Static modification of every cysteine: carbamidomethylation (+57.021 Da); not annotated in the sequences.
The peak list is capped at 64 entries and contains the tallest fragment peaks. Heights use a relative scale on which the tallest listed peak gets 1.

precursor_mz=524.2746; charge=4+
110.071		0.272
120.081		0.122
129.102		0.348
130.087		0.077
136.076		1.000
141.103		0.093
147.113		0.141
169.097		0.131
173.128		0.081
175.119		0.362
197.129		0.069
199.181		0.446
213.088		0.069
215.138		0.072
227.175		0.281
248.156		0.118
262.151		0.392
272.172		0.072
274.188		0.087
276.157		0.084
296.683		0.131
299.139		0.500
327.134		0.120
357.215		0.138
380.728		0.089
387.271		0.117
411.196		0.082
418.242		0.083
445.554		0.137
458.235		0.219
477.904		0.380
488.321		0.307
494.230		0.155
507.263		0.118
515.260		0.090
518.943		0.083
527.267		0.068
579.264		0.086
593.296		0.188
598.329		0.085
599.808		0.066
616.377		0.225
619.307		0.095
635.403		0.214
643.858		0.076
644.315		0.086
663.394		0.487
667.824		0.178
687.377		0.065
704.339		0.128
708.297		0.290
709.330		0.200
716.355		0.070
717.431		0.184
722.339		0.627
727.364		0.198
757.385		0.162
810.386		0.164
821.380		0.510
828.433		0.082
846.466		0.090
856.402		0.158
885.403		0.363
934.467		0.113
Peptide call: GLRAPPAPPAAGEVTGGHPGER [very likely]
PTMs: none
Monoisotopic mass: 2093.0766 Da
Precursor error: -3.5 ppm
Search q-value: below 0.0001
Protein: Inner nuclear membrane protein Man1 (Lemd3, Q9WU40)
Taxon: Mus musculus
Order not fixed by the main ion series: G1-P5, P9-V14, T15-H18, P19-E21
Matched peaks: y1 = 175.119, y4 = 458.235, y8 = 810.386, y14^2 = 667.824, y14^3 = 445.554, y15^2 = 716.355, y15^3 = 477.904, b5^2 = 248.156, b6^2 = 296.683, b7 = 663.394, b8^2 = 380.728, a7 = 635.403, immonium H = 110.071

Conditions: Species in the dataset: Homo sapiens and Mus musculus. The sample: strain: C57BL/6; material: cerebellum; genotype: Sacs knockout; extract: whole tissue lysate (8 M urea); method: Orbitrap Exploris 480. The peptides come from proteins digested with trypsin. Fragmentation was carried out by HCD.